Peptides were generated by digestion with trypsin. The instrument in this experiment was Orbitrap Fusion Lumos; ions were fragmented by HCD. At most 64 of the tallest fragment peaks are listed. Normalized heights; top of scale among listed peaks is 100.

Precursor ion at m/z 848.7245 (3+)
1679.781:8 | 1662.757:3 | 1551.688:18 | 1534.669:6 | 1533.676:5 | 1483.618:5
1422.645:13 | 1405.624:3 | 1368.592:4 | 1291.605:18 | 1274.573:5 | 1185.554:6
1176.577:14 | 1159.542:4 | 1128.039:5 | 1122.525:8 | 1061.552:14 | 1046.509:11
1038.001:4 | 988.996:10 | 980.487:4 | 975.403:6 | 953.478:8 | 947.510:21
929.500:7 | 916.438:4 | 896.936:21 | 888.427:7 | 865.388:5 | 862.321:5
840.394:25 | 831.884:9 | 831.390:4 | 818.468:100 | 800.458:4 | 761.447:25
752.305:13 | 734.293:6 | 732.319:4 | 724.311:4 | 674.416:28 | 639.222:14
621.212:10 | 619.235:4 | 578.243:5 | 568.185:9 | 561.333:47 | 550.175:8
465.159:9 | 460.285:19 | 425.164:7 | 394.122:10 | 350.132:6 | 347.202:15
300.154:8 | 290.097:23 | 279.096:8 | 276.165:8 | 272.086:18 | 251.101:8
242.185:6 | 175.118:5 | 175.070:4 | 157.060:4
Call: SSDYDAIIKEMDDNEGSLTLATR
Probability: 99%
Mass error: -7.1 ppm | Bond coverage: 21 of 22 | Measured neutral mass: 2543.152 Da | Order taken from the database: none
What each peak is:
- y8+, 818.468
- y5+, 561.333
- y6+, 674.416
- y15++, 840.394
- y7+, 761.447
- b3+, 290.097
- y16++, 896.936
- y9+, 947.510
- y4+, 460.285
- b3-H2O+, 272.086
- y14+, 1551.688
- y12+, 1291.605
- y3+, 347.202
- y10+, 1061.552
- y11+, 1176.577
- b6+, 639.222
- b7+, 752.305
- y13+, 1422.645
- y19++, 1046.509
- y18++, 988.996
- b6-H2O+, 621.212
- int. DYD, 394.122
- b5+, 568.185
- y15-NH3++, 831.884
- int. DYDA, 465.159
- y15+, 1679.781
- b5-H2O+, 550.175
- y17++, 953.478
- int. DAI, 300.154
- int. DY-CO, 251.101
- b10+, 1122.525
- y2+, 276.165
- int. DY, 279.096
- y16-NH3++, 888.427
- y9-H2O+, 929.500
- y14-NH3+, 1534.669
- b7-H2O+, 734.293
- int. YDA, 350.132
- int. IK, 242.185
- y21++, 1185.554
- y12-NH3+, 1274.573
- y14-H2O+, 1533.676
- b8+, 865.388
- y1+, 175.118
- b13+, 1483.618
- y20++, 1128.039
- y15-H2O++, 831.390
- y8-H2O+, 800.458
- y19-NH3++, 1038.001
- b2+, 175.070
- b2-H2O+, 157.060
- a7+, 724.311
- y18-NH3++, 980.487
- b12+, 1368.592
- y15-NH3+, 1662.757
- y13-NH3+, 1405.624